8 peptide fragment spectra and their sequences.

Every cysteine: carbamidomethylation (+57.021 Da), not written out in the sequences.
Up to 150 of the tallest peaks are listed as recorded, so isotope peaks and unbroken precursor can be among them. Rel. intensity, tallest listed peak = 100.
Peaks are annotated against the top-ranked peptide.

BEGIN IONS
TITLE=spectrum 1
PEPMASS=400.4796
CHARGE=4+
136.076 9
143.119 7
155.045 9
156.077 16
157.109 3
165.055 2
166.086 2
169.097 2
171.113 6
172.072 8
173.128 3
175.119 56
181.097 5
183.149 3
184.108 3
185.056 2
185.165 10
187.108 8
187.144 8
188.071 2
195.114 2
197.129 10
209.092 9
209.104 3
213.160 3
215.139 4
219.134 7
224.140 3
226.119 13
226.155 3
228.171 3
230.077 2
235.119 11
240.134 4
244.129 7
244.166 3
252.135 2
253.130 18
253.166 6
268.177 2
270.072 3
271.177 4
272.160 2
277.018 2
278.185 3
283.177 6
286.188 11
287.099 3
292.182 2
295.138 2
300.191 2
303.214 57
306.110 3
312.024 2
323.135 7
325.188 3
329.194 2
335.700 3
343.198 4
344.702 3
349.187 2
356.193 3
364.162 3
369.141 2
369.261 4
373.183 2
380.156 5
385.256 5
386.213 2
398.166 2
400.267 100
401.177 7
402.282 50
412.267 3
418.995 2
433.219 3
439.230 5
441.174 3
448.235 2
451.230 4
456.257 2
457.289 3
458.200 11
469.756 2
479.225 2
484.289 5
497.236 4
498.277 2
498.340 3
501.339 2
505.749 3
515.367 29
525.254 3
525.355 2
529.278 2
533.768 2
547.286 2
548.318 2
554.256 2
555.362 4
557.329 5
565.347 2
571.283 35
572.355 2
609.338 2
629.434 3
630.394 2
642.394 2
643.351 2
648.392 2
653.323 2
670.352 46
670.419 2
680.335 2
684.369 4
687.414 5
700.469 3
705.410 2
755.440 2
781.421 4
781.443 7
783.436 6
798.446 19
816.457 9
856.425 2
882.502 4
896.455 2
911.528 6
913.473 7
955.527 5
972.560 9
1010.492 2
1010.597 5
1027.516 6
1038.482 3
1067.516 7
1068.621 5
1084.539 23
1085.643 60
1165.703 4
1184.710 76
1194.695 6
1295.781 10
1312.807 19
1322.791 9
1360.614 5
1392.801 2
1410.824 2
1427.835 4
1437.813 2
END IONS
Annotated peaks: 155.045 -> b_2-NH3; 157.109 -> y_1-H2O; 172.072 -> b_2; 175.119 -> y_1; 185.165 -> int. VI-CO; 213.160 -> int. VI; 228.171 -> int. KV; 230.077 -> int. ND; 244.129 -> int. DK; 270.072 -> b_3-NH3; 286.188 -> y_2-NH3; 287.099 -> b_3; 303.214 -> y_2; 335.700 -> y_6-NH3++; 343.198 -> int. DKV; 369.261 -> int. VIR; 385.256 -> y_3-NH3; 398.166 -> b_4-NH3; 402.282 -> y_3; 448.235 -> b_8-NH3++; 456.257 -> int. IREG; 458.200 -> int. REGD; 497.236 -> b_5-NH3; 498.340 -> y_4-NH3; 515.367 -> y_4; 533.768 -> b_10-H2O++; 609.338 -> b_6-H2O; 630.394 -> y_5; 648.392 -> y_11-NH3++; 687.414 -> y_6; 705.410 -> y_12-H2O++; 798.446 -> y_7-H2O; 816.457 -> y_7; 955.527 -> y_8-NH3; 972.560 -> y_8; 1067.516 -> b_10-NH3; 1068.621 -> y_9-NH3; 1084.539 -> b_10; 1085.643 -> y_9; 1184.710 -> y_10; 1295.781 -> y_11-NH3; 1312.807 -> y_11; 1427.835 -> y_12
Plausible peptides: {"GNDKVIREGDIVKR": "99%"}
Formula: C67H119N23O22
Intensity explained: 48%
Observed mass: 1597.889 Da
Termini: one end was not made by the enzyme
Order not fixed by the main ion series: G1-N2

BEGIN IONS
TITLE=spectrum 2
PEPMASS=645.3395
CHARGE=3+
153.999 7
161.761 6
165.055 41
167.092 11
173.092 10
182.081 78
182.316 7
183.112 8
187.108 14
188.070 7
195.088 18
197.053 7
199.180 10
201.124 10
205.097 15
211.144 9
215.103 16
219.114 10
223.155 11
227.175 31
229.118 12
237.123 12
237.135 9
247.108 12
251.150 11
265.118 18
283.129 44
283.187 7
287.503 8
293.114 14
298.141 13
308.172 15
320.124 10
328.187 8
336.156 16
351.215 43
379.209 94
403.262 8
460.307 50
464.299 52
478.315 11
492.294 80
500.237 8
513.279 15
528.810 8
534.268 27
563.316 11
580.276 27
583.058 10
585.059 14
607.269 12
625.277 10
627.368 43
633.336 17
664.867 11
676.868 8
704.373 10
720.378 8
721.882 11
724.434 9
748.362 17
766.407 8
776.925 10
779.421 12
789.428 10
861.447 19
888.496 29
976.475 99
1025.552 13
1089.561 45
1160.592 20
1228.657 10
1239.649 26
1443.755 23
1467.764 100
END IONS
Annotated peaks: 182.081 -> y_1; 265.118 -> y_2-H2O; 283.129 -> y_2; 298.141 -> int. PEA; 308.172 -> int. GHI; 328.187 -> int. VDL; 336.156 -> y_3-H2O; 351.215 -> a_4; 379.209 -> b_4; 464.299 -> a_5; 492.294 -> b_5; 513.279 -> b_10++; 534.268 -> int. PEAVH; 633.336 -> int. PEAVHV; 676.868 -> b_13++; 789.428 -> b_8; 888.496 -> b_9; 1025.552 -> b_10; 1239.649 -> b_12; 1467.764 -> b_14
Plausible peptides: {"LAGHIPEAVHVDLDIATY": "99%"}
Formula: C88H136N22O27
Intensity explained: 45%
Observed mass: 1932.997 Da
Order not fixed by the main ion series: L1-H4, P6-A8, V11-D12, I15-A16

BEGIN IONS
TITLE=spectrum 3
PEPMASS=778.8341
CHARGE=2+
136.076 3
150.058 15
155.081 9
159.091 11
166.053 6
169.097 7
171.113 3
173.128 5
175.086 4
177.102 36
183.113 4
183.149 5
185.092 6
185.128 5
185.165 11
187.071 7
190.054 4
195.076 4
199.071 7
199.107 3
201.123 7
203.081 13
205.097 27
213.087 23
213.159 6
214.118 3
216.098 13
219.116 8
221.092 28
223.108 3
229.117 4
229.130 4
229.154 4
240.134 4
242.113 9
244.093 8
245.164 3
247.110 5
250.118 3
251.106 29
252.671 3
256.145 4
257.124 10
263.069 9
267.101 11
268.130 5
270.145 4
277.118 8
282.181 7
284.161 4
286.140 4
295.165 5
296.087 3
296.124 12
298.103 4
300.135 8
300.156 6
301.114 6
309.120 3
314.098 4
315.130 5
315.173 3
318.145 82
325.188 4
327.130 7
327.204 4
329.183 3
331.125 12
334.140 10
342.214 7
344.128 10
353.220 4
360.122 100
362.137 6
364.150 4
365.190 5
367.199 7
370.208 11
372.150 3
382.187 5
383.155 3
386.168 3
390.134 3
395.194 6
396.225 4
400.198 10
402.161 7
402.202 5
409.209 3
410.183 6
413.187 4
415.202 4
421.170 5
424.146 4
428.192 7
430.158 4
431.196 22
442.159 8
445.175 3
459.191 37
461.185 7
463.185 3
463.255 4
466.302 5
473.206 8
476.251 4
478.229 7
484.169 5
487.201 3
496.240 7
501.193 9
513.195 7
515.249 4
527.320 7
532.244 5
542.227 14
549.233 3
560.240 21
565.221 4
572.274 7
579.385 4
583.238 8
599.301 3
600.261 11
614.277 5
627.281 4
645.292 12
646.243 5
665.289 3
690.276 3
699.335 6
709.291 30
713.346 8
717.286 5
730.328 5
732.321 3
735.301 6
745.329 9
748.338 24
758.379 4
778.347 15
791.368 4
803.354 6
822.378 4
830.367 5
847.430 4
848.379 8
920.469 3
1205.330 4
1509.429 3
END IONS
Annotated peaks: 150.058 -> y_1; 177.102 -> a_2; 205.097 -> b_2; 251.106 -> y_2; 334.140 -> b_3; 421.170 -> b_4; 549.233 -> b_5; 645.292 -> y_6-CH4SO; 646.243 -> b_6-H2O; 709.291 -> y_6; 717.286 -> b_7-H2O; 735.301 -> b_7; 758.379 -> y_7-CH4SO; 822.378 -> y_7; 830.367 -> b_8-H2O; 848.379 -> b_8
Plausible peptides: {"GFESQDALPDM[Oxidation]VTM": "99%"}
Formula: C65H101N15O25S2
Intensity explained: 16%
Observed mass: 1555.654 Da
Termini: one end was not made by the enzyme
Order not fixed by the main ion series: G1-F2, D6-A7, P9-V12

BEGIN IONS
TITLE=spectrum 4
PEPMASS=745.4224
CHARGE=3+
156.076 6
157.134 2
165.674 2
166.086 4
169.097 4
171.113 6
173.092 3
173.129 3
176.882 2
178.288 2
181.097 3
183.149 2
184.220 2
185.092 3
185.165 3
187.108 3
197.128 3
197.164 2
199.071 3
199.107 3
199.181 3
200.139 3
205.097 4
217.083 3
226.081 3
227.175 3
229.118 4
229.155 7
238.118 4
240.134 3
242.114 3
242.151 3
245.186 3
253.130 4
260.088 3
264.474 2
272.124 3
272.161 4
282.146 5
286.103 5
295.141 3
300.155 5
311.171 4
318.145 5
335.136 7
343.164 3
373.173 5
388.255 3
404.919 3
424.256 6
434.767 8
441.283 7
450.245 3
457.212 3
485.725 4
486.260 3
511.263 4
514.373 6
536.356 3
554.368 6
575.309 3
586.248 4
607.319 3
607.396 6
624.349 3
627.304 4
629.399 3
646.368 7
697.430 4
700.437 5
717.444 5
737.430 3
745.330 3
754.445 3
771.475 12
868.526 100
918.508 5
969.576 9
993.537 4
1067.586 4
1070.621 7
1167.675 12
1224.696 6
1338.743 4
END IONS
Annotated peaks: 169.097 -> int. PA; 171.113 -> int. PT-CO; 181.097 -> int. PT-H2O; 199.107 -> int. PT; 200.139 -> int. AK; 227.175 -> y_2-H2O; 240.134 -> int. PAA; 245.186 -> y_2; 272.124 -> int. AEA; 282.146 -> int. PTT-H2O; 300.155 -> int. PTT; 311.171 -> b_3-NH3; 343.164 -> int. AEAA; 424.256 -> b_4-NH3; 434.767 -> y_8++; 441.283 -> b_4; 511.263 -> int. PAADR; 514.373 -> y_4; 536.356 -> b_5-H2O; 554.368 -> b_5; 607.396 -> b_6-H2O; 624.349 -> int. PAADRI; 629.399 -> y_5; 700.437 -> y_6; 754.445 -> b_7; 771.475 -> y_7; 868.526 -> y_8; 969.576 -> y_9; 993.537 -> b_10-NH3; 1067.586 -> b_11; 1070.621 -> y_10; 1167.675 -> y_11; 1224.696 -> y_12; 1338.743 -> y_13
Plausible peptides: {"QAKIIAEAANGPTTPAADRILL": "99%"}
Formula: C98H168N28O31
Intensity explained: 60%
Observed mass: 2233.245 Da
Termini: one end was not made by the enzyme
Order not fixed by the main ion series: Q1-I4, A6-E7, R19-I20

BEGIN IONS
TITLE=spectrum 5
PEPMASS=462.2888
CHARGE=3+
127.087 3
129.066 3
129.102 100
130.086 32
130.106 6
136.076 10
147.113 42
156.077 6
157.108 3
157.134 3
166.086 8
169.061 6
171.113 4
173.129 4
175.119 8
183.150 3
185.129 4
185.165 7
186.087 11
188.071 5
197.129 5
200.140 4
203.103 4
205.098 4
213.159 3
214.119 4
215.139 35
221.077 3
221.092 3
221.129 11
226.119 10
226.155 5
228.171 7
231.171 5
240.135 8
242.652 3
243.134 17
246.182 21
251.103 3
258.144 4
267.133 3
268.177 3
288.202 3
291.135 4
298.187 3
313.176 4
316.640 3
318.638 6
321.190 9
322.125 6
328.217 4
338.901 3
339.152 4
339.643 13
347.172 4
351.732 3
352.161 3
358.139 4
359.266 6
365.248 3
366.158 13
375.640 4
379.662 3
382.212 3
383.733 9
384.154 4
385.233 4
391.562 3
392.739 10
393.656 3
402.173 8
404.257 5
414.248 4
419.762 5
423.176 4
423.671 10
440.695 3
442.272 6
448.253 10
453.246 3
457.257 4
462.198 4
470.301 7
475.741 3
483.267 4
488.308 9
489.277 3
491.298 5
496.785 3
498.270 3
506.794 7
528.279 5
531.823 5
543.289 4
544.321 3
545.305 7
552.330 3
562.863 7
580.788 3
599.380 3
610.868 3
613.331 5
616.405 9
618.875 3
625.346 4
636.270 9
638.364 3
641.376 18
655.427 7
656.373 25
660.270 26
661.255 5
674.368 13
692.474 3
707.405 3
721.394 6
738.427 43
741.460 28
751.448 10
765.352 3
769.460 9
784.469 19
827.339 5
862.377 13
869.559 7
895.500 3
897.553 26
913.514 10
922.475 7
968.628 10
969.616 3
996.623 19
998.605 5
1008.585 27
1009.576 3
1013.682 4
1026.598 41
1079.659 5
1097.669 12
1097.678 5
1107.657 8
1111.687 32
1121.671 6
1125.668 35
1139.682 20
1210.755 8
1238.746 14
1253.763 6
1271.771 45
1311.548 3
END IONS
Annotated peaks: 129.102 -> y_1-H2O; 130.086 -> y_1-NH3; 130.106 -> y_1-H2O isotope; 147.113 -> y_1; 215.139 -> a_2; 228.171 -> y_2-H2O; 243.134 -> b_2; 246.182 -> y_2; 359.266 -> y_3; 365.248 -> y_6++; 385.233 -> b_6++; 414.248 -> int. ERK; 470.301 -> y_4-H2O; 488.308 -> y_4; 528.279 -> b_4; 543.289 -> int. EERK; 562.863 -> y_9-H2O++; 599.380 -> y_5-NH3; 610.868 -> b_10-H2O++; 616.405 -> y_5; 638.364 -> b_5-H2O; 656.373 -> b_5; 741.460 -> a_6; 751.448 -> b_6-H2O; 769.460 -> b_6; 869.559 -> a_7; 897.553 -> b_7; 998.605 -> a_8; 1008.585 -> b_8-H2O; 1013.682 -> y_8; 1026.598 -> b_8; 1111.687 -> a_9; 1121.671 -> b_9-H2O; 1139.682 -> b_9; 1210.755 -> a_10; 1238.746 -> b_10; 1253.763 -> y_10-H2O; 1271.771 -> y_10
Plausible peptides: {"LEERKIKEIVK": "99%"}
Formula: C62H113N17O18
Intensity explained: 47%
Observed mass: 1383.845 Da
Termini: one end was not made by the enzyme
Order not fixed by the main ion series: none

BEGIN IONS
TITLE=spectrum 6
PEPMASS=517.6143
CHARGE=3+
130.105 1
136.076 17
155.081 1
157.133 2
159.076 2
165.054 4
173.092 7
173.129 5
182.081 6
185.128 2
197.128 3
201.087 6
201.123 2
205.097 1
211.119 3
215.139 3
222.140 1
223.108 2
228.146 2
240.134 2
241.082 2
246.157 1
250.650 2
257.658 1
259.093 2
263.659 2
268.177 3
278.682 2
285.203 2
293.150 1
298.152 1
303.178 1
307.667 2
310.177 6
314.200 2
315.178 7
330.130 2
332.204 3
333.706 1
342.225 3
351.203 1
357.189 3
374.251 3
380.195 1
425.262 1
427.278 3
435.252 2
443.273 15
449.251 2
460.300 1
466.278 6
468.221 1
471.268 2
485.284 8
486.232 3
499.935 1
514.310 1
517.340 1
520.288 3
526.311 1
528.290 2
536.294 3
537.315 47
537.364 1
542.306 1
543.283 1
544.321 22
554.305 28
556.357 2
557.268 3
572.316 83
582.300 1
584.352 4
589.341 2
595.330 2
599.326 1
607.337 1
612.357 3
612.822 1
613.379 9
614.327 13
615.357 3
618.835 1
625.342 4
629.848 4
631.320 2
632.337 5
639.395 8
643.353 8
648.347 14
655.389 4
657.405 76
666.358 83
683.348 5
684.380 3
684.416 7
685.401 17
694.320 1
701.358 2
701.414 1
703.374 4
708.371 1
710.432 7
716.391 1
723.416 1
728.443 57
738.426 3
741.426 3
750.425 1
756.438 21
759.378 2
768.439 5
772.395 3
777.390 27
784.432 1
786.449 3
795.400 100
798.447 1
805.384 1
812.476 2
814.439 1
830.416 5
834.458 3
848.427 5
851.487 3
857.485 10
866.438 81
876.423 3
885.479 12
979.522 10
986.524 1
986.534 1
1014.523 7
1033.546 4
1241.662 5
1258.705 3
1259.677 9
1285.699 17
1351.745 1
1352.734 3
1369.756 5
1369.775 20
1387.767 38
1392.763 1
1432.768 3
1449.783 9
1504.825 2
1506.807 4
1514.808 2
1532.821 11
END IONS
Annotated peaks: 136.076 -> immonium Y; 157.133 -> int. IA-CO; 159.076 -> b_2; 173.092 -> int. AE-CO; 182.081 -> y_1; 185.128 -> int. IA; 201.087 -> int. AE; 222.140 -> b_4++; 228.146 -> int. AR; 241.082 -> int. EE-H2O; 259.093 -> int. EE; 285.203 -> int. RK; 293.150 -> y_2-NH3; 298.152 -> b_3-NH3; 310.177 -> y_2; 315.178 -> b_3; 330.130 -> int. AEE; 342.225 -> int. GRK; 357.189 -> int. EAR; 425.262 -> b_4-H2O; 443.273 -> b_4; 449.251 -> y_3-NH3; 466.278 -> y_3; 471.268 -> int. GRKE; 485.284 -> int. EARK; 486.232 -> int. EEAR; 520.288 -> y_4-NH3; 537.315 -> y_4; 543.283 -> b_10++; 544.321 -> a_5; 554.305 -> b_5-H2O; 572.316 -> b_5; 612.822 -> b_11-NH3++; 618.835 -> y_10++; 648.347 -> y_5-H2O; 657.405 -> a_6; 666.358 -> y_5; 685.401 -> b_6; 716.391 -> y_12-H2O++; 728.443 -> a_7; 738.426 -> b_7-H2O; 756.438 -> b_7; 777.390 -> y_6-H2O; 795.400 -> y_6; 848.427 -> y_7-H2O; 857.485 -> a_8; 866.438 -> y_7; 885.479 -> b_8; 979.522 -> y_8; 986.524 -> a_9; 1014.523 -> b_9; 1241.662 -> b_11; 1351.745 -> b_12-H2O; 1352.734 -> b_12-NH3; 1369.756 -> b_12; 1392.763 -> y_11; 1432.768 -> y_12-NH3; 1449.783 -> y_12
Plausible peptides: {"TGRKEIAEEARKY": "99%"}
Formula: C66H111N21O22
Intensity explained: 72%
Observed mass: 1549.821 Da
Termini: one end was not made by the enzyme
Order not fixed by the main ion series: none

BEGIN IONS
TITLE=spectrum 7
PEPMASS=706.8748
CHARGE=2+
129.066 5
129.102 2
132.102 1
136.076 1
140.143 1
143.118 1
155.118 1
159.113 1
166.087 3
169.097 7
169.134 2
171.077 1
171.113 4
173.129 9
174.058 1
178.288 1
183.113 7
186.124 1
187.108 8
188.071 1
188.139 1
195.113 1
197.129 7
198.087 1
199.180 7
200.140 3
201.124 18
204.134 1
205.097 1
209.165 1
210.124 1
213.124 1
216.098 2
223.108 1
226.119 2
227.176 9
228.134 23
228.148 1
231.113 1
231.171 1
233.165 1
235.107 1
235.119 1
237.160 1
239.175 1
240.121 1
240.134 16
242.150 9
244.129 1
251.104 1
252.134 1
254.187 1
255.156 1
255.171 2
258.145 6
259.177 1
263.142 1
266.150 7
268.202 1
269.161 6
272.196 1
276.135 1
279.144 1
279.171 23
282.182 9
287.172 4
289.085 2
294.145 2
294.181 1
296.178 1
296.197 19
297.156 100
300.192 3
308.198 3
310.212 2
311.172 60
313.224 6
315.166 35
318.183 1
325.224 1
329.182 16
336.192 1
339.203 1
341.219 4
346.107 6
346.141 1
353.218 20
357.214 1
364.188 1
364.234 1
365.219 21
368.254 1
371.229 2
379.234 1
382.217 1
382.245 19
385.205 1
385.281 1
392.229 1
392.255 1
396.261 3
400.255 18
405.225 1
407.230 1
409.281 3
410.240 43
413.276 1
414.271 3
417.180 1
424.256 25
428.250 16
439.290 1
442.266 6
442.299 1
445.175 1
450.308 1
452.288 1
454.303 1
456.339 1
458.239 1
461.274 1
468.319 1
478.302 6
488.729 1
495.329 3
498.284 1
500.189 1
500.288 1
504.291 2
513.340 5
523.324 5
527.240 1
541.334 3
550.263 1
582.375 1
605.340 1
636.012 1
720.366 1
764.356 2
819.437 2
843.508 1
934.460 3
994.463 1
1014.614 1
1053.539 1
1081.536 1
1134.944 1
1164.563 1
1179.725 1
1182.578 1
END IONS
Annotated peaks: 136.076 -> immonium Y; 159.113 -> a_2; 166.087 -> y_1; 169.097 -> b_2-H2O; 187.108 -> b_2; 226.119 -> b_3-H2O; 244.129 -> b_3; 279.171 -> y_2; 339.203 -> b_4-H2O; 357.214 -> b_4; 400.255 -> a_5; 410.240 -> b_5-H2O; 428.250 -> b_5; 513.340 -> a_6; 523.324 -> b_6-H2O; 541.334 -> b_6
Plausible peptides: {"VSGIALTASGYNIF": "90%"}
Formula: C65H101N15O20
Intensity explained: 19%
Observed mass: 1411.735 Da
Order not fixed by the main ion series: V1-S2, T7-N12

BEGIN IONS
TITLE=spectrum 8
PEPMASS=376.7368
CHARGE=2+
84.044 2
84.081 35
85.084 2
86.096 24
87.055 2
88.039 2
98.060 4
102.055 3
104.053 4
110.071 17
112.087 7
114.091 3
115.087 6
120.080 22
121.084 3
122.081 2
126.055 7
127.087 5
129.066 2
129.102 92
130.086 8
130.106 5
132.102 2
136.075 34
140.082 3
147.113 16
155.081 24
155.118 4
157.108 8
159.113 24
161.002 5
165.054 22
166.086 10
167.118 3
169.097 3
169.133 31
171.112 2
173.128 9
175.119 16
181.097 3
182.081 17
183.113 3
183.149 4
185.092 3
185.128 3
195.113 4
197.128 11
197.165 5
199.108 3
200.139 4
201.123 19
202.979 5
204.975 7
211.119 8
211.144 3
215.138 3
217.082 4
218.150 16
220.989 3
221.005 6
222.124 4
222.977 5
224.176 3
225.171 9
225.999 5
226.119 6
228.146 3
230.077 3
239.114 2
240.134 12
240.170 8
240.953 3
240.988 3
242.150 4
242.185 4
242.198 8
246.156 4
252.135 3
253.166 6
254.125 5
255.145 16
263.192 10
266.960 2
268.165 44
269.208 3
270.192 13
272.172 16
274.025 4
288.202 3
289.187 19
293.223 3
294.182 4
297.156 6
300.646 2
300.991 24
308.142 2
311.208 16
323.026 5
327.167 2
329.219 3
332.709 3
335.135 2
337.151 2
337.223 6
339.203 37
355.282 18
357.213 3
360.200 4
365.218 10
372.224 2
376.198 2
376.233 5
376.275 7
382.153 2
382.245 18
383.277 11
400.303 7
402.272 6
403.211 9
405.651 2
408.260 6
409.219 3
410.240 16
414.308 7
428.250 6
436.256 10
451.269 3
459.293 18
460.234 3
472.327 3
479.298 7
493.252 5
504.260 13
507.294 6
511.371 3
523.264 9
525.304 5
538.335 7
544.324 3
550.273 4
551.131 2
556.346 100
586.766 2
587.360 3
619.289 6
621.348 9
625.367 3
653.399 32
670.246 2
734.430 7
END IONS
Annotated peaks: 84.081 -> immonium K-NH3; 85.084 -> immonium K-NH3 isotope; 86.096 -> immonium L/I; 129.102 -> y_1-H2O; 130.086 -> y_1-NH3; 130.106 -> y_1-H2O isotope; 147.113 -> y_1; 169.133 -> a_2; 197.128 -> b_2; 200.139 -> y_2-H2O; 201.123 -> y_2-NH3; 218.150 -> y_2; 242.150 -> int. GLA; 252.135 -> int. PPG; 268.165 -> int. PGL; 289.187 -> y_3; 294.182 -> b_3; 339.203 -> int. PGLA; 365.218 -> int. PPGL; 402.272 -> y_4; 410.240 -> int. PGLAA; 436.256 -> int. PPGLA; 459.293 -> y_5; 507.294 -> int. PPGLAA; 556.346 -> y_6; 653.399 -> y_7
Plausible peptides: {"VPPGLAAK": "99%"}
Formula: C35H61N9O9
Intensity explained: 42%
Observed mass: 751.459 Da
Termini: one end was not made by the enzyme
Order not fixed by the main ion series: none

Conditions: Material from Caenorhabditis elegans was analysed. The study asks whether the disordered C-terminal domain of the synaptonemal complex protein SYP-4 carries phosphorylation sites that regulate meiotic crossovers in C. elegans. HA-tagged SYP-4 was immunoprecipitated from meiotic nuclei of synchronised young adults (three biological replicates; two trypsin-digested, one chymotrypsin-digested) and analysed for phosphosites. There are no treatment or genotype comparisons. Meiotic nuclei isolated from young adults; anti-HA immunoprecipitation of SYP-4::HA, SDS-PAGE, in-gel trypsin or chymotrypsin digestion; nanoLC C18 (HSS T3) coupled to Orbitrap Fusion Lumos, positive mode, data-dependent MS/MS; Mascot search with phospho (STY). Protease for the digest: chymotrypsin.